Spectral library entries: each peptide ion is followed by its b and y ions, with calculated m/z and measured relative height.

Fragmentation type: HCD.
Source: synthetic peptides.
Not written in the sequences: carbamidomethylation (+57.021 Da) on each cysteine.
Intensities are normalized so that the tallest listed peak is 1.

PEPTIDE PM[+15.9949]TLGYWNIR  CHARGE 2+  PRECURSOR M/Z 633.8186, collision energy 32
175.119 , 0.140 y1
245.095 , 0.670 b2
288.203 , 0.040 y2
346.143 , 0.270 b3
402.246 , 0.080 y3
459.227 , 0.060 b4
511.775 , 0.010 y8(2+)
585.292 , 0.020 y9(2+)
588.325 , 0.220 y4
679.312 , 0.010 b6
751.389 , 0.160 y5
808.410 , 0.960 y6
865.391 , 0.020 b7
921.494 , 0.450 y7
1022.542 , 1.000 y8
1169.577 , 0.140 y9

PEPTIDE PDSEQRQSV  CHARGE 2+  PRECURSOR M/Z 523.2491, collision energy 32
118.086 , 0.130 y1
205.118 , 0.239 y2
213.087 , 0.500 b2
300.119 , 0.522 b3
357.164 , 0.043 b6(2+)
421.194 , 0.391 b7(2+)
429.162 , 0.152 b4
464.710 , 0.217 b8(2+)
489.278 , 0.413 y4
617.337 , 0.957 y5
713.321 , 0.152 b6
746.379 , 1.000 y6
833.411 , 0.326 y7
841.380 , 0.152 b7
928.412 , 0.065 b8
948.438 , 0.326 y8

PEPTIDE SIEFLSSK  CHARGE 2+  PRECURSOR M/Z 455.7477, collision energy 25
201.123 , 0.280 b2
234.145 , 0.030 y2
321.177 , 0.090 y3
330.166 , 0.050 b3
412.232 , 0.020 y7(2+)
434.261 , 0.060 y4
477.234 , 0.020 b4
581.329 , 0.190 y5
710.372 , 1.000 y6
823.456 , 0.010 y7

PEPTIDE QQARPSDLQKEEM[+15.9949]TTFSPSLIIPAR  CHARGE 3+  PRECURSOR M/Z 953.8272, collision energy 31
175.119 , 0.244 y1
343.209 , 0.556 y3
433.777 , 0.067 y8(2+)
456.293 , 0.289 y4
484.263 , 0.156 b4
569.377 , 0.111 y5
641.331 , 0.222 b11(2+)
682.461 , 0.044 y6
705.852 , 0.089 b12(2+)
769.493 , 0.089 y7
779.370 , 0.067 b13(2+)
783.374 , 0.378 b7
866.546 , 1.000 y8
880.418 , 0.111 b15(2+)
896.458 , 0.178 b8
918.482 , 0.067 y16(2+)
1024.517 , 0.467 b9
1100.646 , 0.622 y10
1152.612 , 0.089 b10
1201.694 , 0.422 y11
1281.655 , 0.089 b11
1302.742 , 0.333 y12
1449.777 , 0.089 y13
1578.820 , 0.089 y14

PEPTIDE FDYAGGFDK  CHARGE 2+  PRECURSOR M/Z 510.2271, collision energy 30
147.113 , 0.190 y1
262.140 , 0.160 y2
263.103 , 0.560 b2
379.179 , 0.050 y7(2+)
409.208 , 0.090 y3
426.166 , 0.110 b3
466.230 , 0.100 y4
497.203 , 0.010 b4
523.251 , 0.670 y5
594.288 , 0.680 y6
611.246 , 0.050 b6
757.352 , 1.000 y7
872.378 , 0.550 y8

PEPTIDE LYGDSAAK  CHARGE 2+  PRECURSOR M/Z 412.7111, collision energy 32
147.113 , 0.130 y1
218.150 , 0.230 y2
277.155 , 0.050 b2
289.187 , 0.120 y3
356.169 , 0.050 y7(2+)
376.219 , 0.290 y4
491.246 , 0.040 y5
548.267 , 1.000 y6
711.331 , 0.630 y7

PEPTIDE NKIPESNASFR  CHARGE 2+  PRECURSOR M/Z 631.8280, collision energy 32
243.145 , 0.230 b2
356.229 , 0.320 b3
454.217 , 0.040 y8(2+)
510.759 , 0.010 y9(2+)
681.331 , 0.040 y6
810.374 , 0.020 y7
907.427 , 1.000 y8
1020.511 , 0.120 y9

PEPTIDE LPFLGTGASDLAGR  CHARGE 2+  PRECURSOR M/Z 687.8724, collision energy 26
211.144 , 0.220 b2
232.140 , 0.040 y2
303.178 , 0.030 y3
358.213 , 0.520 b3
416.262 , 0.100 y4
471.297 , 0.220 b4
509.270 , 0.020 y11(2+)
528.318 , 0.080 b5
531.289 , 0.030 y5
582.804 , 0.110 y12(2+)
618.321 , 0.100 y6
629.366 , 0.060 b6
631.330 , 0.950 y13(2+)
686.387 , 0.020 b7
689.358 , 0.080 y7
746.379 , 0.340 y8
757.424 , 0.030 b8
847.427 , 0.230 y9
904.448 , 1.000 y10
959.483 , 0.040 b10
1017.532 , 0.360 y11
1164.601 , 0.290 y12
1261.654 , 0.030 y13

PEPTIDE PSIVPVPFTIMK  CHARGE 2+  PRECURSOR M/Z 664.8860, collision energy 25
147.113 , 0.020 y1
185.092 , 0.080 b2
298.176 , 0.360 b3
397.245 , 0.330 b4
466.767 , 0.030 y8(2+)
593.366 , 0.020 b6
736.406 , 0.110 y6
932.527 , 1.000 y8
1031.596 , 0.150 y9
1144.680 , 0.050 y10
1231.712 , 0.050 y11

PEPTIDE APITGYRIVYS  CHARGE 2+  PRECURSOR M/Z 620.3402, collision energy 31
106.050 , 0.030 y1
169.097 , 0.530 b2
269.113 , 0.250 y2
282.181 , 0.150 b3
380.211 , 0.030 b7(2+)
383.229 , 0.100 b4
436.753 , 0.100 b8(2+)
486.287 , 0.120 b9(2+)
536.295 , 0.030 y9(2+)
567.819 , 0.040 b10(2+)
584.822 , 0.230 y10(2+)
603.314 , 0.040 b6
637.367 , 0.060 y5
759.415 , 0.050 b7
800.430 , 0.120 y6
857.452 , 0.480 y7
872.499 , 0.100 b8
958.499 , 1.000 y8
971.567 , 0.200 b9
1071.583 , 0.390 y9
1134.631 , 0.040 b10
1168.636 , 0.040 y10